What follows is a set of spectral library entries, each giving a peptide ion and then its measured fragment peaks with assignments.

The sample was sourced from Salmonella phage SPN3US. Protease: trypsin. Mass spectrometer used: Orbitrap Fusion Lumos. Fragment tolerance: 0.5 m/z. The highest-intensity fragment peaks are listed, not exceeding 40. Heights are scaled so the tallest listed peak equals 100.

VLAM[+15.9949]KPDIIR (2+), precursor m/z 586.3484
129.16 31
130.18 13
143.15 18
171.17 16
175.15 24 y1
183.11 15
185.15 68 a2
186.17 16
200.19 22
212.25 15
213.25 36 b2
214.17 17
219.13 14
276.17 13
284.25 17 b3
401.36 21 y3
413.07 20
445.18 23
448.80 39
457.23 21
472.32 16
480.82 52
505.40 36
516.27 16 y4
537.41 26
554.96 100
569.15 12
577.72 16 precursor-H2O 2+
578.37 30
613.42 52 y5
614.42 72
672.43 16
690.39 14
741.46 18 y6
742.48 23
889.56 13
895.67 15
896.67 27
946.53 21
960.62 35
Match confidence: 0.99

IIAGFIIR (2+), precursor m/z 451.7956
110.23 2
120.13 6 imm F
129.22 3
130.20 2
147.07 2
157.18 4
158.15 2
173.13 2
175.13 11 y1
183.18 2
185.15 5
197.17 2
199.25 55 a2
200.24 2
201.14 2
211.23 2
226.15 2
227.19 15 b2
244.18 1
245.16 1
271.15 5 y2-NH3
276.12 7
288.18 4 y2
298.21 2 b3
318.24 2
339.14 2
361.19 5
384.26 2 y3-NH3
389.22 6
401.23 3 y3
424.24 4
434.16 2
435.13 1
548.29 3 y4
605.35 18 y5
659.35 2
664.23 2
676.37 100 y6
677.32 7 y6 13C
789.43 15 y7
Match confidence: 0.99

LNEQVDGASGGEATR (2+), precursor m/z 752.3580
129.16 15
175.11 17 y1
200.24 11 a2
211.17 14 b2-NH3
228.19 44 b2
240.17 14
244.09 19
258.12 15 y2-H2O
259.10 9
276.24 9 y2
331.24 10
340.15 13 b3-NH3
347.28 12 y3
354.17 9
357.25 27 b3
372.12 21
374.28 14
403.21 12 y9 2+
404.14 12
421.17 11
454.17 13
485.28 9 b4
508.41 9
517.30 14
590.29 23 y6
594.26 13
637.43 20
645.52 18
677.32 46 y7
686.44 10
688.42 16
716.37 9
734.41 95
735.34 12
748.39 11 y8
805.42 60 y9
920.43 100 y10
921.50 11 y10 13C
1019.53 49 y11
1147.54 9 y12
Match confidence: 0.99

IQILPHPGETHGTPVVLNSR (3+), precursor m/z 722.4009
110.24 9 imm H
129.11 21
131.19 18
166.12 10
169.11 8
175.10 10 y1
197.13 8
207.17 9
214.14 15 a2
225.17 16 b2-NH3
227.26 8
229.20 14
235.18 37
242.18 100 b2
243.16 13
348.22 8
355.21 47 b3
356.22 12 b3 13C
392.82 11 y7 2+
489.30 9 y4
588.38 10 y5
695.47 15
713.68 10
732.34 47 y14 2+
732.97 58
784.54 40 y7
785.51 15 y7 13C
792.24 12
801.58 13
849.35 23 y16 2+
849.97 42
897.39 8
906.29 18 y17 2+
915.45 20
916.51 14
942.56 22 y9
943.55 9 y9 13C
962.43 8 y18 2+
963.05 20
1002.57 10
Match confidence: 0.99